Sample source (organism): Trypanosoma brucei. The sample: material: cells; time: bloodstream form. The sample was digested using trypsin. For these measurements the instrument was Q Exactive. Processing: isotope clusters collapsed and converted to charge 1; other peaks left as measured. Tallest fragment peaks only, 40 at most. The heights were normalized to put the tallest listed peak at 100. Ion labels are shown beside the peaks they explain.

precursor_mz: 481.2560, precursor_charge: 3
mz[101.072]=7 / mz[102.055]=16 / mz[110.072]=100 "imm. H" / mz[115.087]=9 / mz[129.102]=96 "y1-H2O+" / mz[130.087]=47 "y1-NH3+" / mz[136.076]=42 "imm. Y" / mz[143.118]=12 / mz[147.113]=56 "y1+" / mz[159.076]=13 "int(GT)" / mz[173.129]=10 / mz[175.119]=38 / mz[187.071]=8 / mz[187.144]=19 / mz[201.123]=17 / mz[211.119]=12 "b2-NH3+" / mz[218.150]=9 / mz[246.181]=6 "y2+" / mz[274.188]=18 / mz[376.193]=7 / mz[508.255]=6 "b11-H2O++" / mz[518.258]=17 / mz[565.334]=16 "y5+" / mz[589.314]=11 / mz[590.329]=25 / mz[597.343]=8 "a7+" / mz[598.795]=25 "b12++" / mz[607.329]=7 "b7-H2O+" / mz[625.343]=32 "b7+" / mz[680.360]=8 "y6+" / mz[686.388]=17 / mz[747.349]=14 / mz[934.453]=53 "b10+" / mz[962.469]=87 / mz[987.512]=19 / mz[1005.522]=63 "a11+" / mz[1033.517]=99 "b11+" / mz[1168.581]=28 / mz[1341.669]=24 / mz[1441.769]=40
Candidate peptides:
1. ARPAAGTHN[+0.9840]GVYVK - 0.99
Elemental formula: C63H100N20O19
Theoretical neutral mass: 1440.7474 Da
Precursor mass error: -0.8 ppm
Cleavages seen: 7 of 13
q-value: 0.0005
Observed mass: 1440.746 Da